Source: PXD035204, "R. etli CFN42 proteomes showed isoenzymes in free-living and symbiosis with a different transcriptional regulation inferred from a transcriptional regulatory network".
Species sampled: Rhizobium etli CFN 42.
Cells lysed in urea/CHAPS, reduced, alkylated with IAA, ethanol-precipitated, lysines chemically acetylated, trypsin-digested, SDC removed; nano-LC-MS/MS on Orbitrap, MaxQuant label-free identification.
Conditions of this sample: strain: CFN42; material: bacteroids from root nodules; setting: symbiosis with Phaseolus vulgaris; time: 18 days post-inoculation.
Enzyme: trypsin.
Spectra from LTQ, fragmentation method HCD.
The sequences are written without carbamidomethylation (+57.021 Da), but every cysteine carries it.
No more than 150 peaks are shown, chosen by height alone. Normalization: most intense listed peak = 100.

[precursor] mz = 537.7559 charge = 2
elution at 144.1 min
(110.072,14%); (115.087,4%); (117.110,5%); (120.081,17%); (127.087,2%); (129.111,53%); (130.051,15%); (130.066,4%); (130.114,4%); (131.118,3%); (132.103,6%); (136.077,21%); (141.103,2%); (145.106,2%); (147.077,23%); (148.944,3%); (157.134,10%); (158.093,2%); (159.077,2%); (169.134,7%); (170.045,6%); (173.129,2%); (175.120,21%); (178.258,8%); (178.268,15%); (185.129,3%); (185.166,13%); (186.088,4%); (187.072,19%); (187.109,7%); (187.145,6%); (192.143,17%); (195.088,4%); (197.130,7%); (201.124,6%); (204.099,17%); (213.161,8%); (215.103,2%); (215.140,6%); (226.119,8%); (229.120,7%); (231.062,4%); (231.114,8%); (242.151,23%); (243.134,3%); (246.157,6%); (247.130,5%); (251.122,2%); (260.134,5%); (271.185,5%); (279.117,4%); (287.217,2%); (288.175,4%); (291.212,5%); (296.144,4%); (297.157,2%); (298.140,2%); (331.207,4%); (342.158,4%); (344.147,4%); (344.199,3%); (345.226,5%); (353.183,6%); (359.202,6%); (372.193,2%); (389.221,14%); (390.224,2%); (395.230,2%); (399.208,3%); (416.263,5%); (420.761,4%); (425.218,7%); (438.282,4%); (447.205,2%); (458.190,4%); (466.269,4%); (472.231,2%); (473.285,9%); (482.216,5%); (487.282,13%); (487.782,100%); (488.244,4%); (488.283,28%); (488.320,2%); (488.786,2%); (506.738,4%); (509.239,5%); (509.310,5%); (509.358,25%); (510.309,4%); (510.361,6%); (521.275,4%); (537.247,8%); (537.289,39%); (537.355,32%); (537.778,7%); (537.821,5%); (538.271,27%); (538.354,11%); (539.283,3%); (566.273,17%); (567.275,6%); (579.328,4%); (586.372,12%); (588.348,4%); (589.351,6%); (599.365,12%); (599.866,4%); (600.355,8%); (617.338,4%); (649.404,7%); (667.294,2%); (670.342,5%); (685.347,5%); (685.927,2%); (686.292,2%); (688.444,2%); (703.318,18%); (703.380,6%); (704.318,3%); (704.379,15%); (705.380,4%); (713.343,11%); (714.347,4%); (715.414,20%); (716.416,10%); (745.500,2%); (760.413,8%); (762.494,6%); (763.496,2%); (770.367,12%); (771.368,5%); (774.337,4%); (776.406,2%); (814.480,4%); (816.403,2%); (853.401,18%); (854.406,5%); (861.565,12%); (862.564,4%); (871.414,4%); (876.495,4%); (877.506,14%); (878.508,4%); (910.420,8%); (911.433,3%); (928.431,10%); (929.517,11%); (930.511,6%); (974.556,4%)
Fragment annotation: y1 +Q (147.077), y2 +G (204.099), y5 +FGT (509.239), y7 +GH (703.318), y8 +I (816.403), b3 +[-17.0265]-QFI (372.193), b5 +GH (566.273), b6 +F (713.343), b7 +G (770.367), b8 +T (871.414), b9 +G (928.431), y1-NH3 (130.051), y2-H2O (186.088), y2-NH3 (187.072), y7-NH3 (686.292), b8-H2O (853.401), b9-H2O (910.420), a2 (231.114), a3 (344.199), a6 (685.347), int. GHF (342.158), immonium H (110.072), immonium F (120.081), b5+i (567.275), y7+i (704.318), b6+i (714.347), b7+i (771.368), b8-H2O+i (854.406)
Top hit: [-17.0265]-QFIGHFGTGQ
Match probability: 99%
PTMs: cyclisation to pyroglutamate on the N-terminus; Chemical formula: C50H67N13O14; Error: +3.9 ppm; Intensity explained: 21%; Bonds covered: 7 of 9; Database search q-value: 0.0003; Protein: Octopine ABC transporter, ATP-binding protein (occPe, Q2K073); Protein's organism: Rhizobium etli; Neutral mass: 1073.497 Da; Stretches of unproven order: Q1-F2, G4-H5